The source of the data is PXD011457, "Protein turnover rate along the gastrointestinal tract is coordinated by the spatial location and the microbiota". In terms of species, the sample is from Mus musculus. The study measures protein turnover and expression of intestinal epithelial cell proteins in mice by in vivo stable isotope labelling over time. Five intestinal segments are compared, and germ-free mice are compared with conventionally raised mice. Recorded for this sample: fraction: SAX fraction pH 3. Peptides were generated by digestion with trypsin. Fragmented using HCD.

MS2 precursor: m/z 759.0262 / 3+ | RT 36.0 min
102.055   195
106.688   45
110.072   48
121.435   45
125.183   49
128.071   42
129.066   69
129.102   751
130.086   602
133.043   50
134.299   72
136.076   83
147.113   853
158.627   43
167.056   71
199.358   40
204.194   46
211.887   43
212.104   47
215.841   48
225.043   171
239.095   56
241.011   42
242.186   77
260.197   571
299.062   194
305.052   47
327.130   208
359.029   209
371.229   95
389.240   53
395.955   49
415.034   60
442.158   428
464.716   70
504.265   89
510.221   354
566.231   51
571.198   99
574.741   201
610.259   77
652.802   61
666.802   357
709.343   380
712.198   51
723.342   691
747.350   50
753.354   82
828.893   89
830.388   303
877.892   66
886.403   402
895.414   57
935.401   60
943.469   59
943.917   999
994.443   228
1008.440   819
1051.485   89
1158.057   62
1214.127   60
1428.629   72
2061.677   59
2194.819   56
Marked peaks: 147.113 = y1; 260.197 = y2; 389.240 = y3; 504.265 = y4; 830.388 = y7; 943.469 = y8; 510.221 = b9²⁺; 574.741 = b10²⁺; 610.259 = b11²⁺; 666.802 = b12²⁺; 723.342 = b13²⁺; 828.893 = b15²⁺; 886.403 = b16²⁺; 943.917 = b17²⁺; 1008.440 = b18²⁺; 129.102 = y1-H2O; 130.086 = y1-NH3; 242.186 = y2-H2O; 371.229 = y3-H2O; 566.231 = b10-NH3²⁺; 877.892 = b16-NH3²⁺; 935.401 = b17-NH3²⁺; 133.043 = a1; 753.354 = p-NH3³⁺; 212.104 = internal PN; 327.130 = internal PND; 442.158 = internal PNDD; 571.198 = internal PNDDE; 102.055 = Imm-E
Sequences that fit:
  C[Carbamidomethyl]GGETRSRDEALLPNDDELK (confidence 99%)
PTMs: carbamidomethylation on C1; Chemical formula: C91H151N29O37S; Share of listed intensity explained: 75%; Bond coverage: 10 of 19; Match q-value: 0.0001; Protein match: Peptide-N(4)-(N-acetyl-beta-glucosaminyl)asparagine amidase (Ngly1, Q9JI78); Species: Mus musculus; Neutral mass: 2274.057 Da; Residues whose order the peaks leave open: C1-D9, P14-N15